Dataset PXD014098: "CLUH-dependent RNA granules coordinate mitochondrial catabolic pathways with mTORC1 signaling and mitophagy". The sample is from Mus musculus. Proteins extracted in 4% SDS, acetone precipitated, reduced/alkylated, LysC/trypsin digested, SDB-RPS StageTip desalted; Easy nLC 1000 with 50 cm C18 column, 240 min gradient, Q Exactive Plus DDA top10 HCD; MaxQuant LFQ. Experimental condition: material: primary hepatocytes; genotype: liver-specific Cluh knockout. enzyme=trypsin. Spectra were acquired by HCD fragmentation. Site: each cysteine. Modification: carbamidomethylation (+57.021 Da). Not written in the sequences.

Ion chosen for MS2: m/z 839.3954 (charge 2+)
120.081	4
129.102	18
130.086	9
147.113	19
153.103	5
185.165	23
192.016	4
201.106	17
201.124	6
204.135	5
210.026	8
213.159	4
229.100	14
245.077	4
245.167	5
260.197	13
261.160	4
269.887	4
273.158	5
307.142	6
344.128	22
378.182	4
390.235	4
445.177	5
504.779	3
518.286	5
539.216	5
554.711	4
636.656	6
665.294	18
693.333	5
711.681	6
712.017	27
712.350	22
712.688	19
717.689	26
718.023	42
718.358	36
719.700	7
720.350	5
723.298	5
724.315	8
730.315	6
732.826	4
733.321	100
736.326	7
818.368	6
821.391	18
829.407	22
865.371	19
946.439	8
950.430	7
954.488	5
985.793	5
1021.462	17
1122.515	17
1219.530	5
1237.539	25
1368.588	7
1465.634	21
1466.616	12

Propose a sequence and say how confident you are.
VLPMN[Deamidated]TGVEAGETACK
Probability correct: 99%

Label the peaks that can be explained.
129.102 is y1-H2O+; 130.086 is y1-NH3+; 147.113 is y1+; 185.165 is a2+; 201.106 is internal-PM-CO; 213.159 is b2+; 229.100 is internal-PM; 307.142 is y2+; 344.128 is internal-PMN[Deamidated]; 378.182 is y3+; 445.177 is internal-PMN[Deamidated]T; 665.294 is y6+; 724.315 is y14-H2O++; 733.321 is y14++; 736.326 is y7+; 865.371 is y8+; 946.439 is y9-H2O+; 1021.462 is y10+; 1122.515 is y11+; 1219.530 is y12-H2O+; 1237.539 is y12+; 1368.588 is y13+; 1465.634 is y14+

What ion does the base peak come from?
Assignment for m/z 733.321: y14++, i.e. the last 14 residues (PMNTGVEAGETACK), charge 2+.